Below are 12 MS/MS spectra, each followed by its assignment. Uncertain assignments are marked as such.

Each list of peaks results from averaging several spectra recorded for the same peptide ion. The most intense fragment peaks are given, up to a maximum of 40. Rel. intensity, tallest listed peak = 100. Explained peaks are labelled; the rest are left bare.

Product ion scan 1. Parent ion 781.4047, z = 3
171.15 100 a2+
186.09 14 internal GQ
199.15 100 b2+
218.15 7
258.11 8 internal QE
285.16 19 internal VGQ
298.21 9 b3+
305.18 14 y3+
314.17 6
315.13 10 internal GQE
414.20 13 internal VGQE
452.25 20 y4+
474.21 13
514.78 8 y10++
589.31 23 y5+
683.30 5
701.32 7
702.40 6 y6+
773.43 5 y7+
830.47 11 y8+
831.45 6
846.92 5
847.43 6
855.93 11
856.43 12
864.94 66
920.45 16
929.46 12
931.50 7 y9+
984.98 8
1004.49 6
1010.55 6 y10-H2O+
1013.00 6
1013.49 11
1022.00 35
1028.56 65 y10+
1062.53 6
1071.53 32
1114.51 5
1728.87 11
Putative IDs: {"VVVGQEPACVKTCPTGAIHFGTK": 0.90}
Mods: none
Elemental formula: C103H168N28O30S2
Theoretical neutral mass: 2341.1923 Da
Bonds covered: 10 of 22

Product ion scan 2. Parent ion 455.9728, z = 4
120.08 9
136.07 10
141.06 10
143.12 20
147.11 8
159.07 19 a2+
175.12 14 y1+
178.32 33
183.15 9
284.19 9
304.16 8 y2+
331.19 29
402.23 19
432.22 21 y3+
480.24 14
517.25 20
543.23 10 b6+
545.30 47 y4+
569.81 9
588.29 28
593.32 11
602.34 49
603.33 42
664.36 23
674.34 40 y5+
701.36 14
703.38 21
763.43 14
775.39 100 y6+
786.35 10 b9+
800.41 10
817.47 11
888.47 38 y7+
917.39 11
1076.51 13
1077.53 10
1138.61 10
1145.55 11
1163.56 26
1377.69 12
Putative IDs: {"GEVADAVSGM(ox)LTELQER": 0.99}
Mods: oxidation on M10
Elemental formula: C74H125N21O30S
Theoretical neutral mass: 1819.8622 Da
Bonds covered: 9 of 16

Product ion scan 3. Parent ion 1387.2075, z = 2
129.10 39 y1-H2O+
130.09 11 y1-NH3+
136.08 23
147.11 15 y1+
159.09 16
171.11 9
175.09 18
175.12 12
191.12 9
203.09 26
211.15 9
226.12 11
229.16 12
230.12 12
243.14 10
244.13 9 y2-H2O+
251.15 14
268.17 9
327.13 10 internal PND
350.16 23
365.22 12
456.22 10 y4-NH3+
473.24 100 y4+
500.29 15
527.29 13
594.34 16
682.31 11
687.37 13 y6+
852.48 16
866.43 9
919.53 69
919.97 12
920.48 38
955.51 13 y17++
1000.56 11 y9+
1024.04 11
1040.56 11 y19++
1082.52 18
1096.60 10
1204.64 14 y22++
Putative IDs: {"M(ox)AFAEQGITELSKHVDSLITIPNDK": 0.80, "MAFAEQGITELSKH(ox)VDSLITIPNDK": 0.10}
The site of the modification is ambiguous.

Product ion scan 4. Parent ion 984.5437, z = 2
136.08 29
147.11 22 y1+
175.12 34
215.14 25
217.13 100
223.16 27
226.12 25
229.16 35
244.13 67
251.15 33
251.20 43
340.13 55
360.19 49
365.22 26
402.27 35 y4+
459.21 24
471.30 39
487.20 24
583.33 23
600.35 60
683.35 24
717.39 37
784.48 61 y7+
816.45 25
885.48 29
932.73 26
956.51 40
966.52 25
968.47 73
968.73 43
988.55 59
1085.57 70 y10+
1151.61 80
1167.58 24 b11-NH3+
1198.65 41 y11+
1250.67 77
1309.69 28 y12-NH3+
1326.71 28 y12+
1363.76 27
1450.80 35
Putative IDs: {"VSLGLK(co2)QLGEDPWVAIAK": 0.90}
Mods: carboxylation on K6
Elemental formula: C90H146N22O27
Theoretical neutral mass: 1967.0728 Da
Bonds covered: 6 of 17

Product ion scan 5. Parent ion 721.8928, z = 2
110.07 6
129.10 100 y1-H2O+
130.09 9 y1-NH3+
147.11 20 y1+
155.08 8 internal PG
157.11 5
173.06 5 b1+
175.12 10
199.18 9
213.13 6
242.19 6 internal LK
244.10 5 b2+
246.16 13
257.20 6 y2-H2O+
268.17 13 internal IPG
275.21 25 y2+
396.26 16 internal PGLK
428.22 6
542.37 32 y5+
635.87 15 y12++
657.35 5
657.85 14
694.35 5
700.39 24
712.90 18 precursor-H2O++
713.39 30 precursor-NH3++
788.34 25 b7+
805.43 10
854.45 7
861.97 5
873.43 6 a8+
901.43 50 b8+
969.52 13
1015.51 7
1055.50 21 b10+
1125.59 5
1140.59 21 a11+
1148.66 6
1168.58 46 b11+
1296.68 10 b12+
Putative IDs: {"(carb)-EAAMRGEIPGLKK": 0.99}
Mods: carbamylation on the N-terminus
Elemental formula: C61H107N19O19S
Theoretical neutral mass: 1441.7711 Da
Bonds covered: 7 of 12

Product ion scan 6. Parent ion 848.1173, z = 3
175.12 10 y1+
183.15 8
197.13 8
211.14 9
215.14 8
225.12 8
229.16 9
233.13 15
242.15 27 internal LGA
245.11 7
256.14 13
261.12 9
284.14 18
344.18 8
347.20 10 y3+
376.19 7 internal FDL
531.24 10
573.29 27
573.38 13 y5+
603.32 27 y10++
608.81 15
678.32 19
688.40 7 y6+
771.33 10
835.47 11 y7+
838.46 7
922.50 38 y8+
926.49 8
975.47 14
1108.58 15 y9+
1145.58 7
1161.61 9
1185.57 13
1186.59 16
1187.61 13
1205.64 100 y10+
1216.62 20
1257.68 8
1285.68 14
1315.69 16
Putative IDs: {"(mmts)-LQESSPLPVLGAVPWSFDLIATR": 0.90}
Mods: methylthio (MMTS) blocking on the N-terminus
Elemental formula: C117H184N28O33S
Theoretical neutral mass: 2541.3301 Da
Bonds covered: 8 of 22

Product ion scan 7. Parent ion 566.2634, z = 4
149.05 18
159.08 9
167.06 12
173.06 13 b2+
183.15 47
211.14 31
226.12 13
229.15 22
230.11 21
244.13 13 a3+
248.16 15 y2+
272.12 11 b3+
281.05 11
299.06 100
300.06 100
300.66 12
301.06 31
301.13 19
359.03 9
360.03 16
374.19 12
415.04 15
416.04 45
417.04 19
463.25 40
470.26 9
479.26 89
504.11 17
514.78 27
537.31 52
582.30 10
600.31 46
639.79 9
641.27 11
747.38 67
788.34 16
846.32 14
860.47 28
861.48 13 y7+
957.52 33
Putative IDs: {"DGVYHC(cam)LIC(cam)DAPLFHSETK": 0.60, "something else": 0.40}

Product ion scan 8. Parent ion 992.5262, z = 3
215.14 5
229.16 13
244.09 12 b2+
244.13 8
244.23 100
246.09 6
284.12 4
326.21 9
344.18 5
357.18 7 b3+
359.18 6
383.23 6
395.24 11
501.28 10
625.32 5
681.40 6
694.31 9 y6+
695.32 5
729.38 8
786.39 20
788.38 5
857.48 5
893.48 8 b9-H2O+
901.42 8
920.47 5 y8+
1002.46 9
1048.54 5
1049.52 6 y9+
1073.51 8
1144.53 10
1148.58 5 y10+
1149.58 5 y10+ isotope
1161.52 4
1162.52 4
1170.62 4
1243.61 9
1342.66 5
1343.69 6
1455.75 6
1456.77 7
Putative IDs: {"DQIIEAVAAMS(palm)VM(ox)DVVELISAMEEK": 0.50, "DQIIEAVAAM(ox)S(palm)VMDVVELISAMEEK": 0.35}
The site of the modification is ambiguous.

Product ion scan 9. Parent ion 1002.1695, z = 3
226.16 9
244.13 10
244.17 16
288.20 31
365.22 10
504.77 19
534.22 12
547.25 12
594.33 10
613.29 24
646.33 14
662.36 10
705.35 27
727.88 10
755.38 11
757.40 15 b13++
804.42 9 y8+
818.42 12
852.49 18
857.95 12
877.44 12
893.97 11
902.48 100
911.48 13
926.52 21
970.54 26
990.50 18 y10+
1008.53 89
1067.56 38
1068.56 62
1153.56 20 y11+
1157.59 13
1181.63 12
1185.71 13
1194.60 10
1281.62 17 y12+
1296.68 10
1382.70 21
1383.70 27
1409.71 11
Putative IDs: {"LAQEKRPDLMID(mmts)GPLQYDAAVMADVAK": 0.60, "something else": 0.40}

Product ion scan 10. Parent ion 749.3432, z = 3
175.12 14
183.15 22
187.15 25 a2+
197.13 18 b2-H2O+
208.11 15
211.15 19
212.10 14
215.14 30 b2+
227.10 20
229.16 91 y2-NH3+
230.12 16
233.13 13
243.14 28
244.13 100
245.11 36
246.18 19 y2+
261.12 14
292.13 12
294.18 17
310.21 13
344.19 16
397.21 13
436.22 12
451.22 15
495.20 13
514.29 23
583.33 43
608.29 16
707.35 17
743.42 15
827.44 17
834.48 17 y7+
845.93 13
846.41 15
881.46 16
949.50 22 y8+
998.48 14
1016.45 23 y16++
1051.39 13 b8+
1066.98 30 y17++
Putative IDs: {"ITDDEYYEFVDEFIQAVK with a sodium ion in place of a proton (+21.982 Da); the site is not settled": 0.90}

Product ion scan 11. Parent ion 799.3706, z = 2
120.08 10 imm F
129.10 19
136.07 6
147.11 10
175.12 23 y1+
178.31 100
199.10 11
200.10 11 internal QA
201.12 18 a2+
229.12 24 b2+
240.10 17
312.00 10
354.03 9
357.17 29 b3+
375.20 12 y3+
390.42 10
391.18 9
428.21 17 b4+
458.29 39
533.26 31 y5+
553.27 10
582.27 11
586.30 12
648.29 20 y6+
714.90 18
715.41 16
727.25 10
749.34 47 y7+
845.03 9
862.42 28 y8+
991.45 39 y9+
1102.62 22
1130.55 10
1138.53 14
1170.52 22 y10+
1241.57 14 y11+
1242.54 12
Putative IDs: {"VEQAF(diox)ELTDASAER": 0.99}
Mods: dioxidation on F5
Elemental formula: C66H104N18O28
Theoretical neutral mass: 1596.7267 Da
Bonds covered: 10 of 13

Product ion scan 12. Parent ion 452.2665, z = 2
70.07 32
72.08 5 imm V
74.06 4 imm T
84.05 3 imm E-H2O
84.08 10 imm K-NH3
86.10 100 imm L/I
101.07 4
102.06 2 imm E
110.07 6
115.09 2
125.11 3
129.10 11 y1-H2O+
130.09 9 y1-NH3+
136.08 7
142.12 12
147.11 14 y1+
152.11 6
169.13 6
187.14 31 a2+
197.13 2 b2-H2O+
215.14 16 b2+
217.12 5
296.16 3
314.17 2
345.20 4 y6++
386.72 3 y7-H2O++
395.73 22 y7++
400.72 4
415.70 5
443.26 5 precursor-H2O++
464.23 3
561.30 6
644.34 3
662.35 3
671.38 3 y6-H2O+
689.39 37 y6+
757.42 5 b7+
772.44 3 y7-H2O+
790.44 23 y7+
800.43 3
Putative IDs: {"LTGTRVEK": 0.90}
Mods: none
Elemental formula: C38H70N12O13
Theoretical neutral mass: 902.5185 Da
Bonds covered: 3 of 7

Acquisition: The sample was taken from Escherichia coli. Precursor fragmentation: HCD.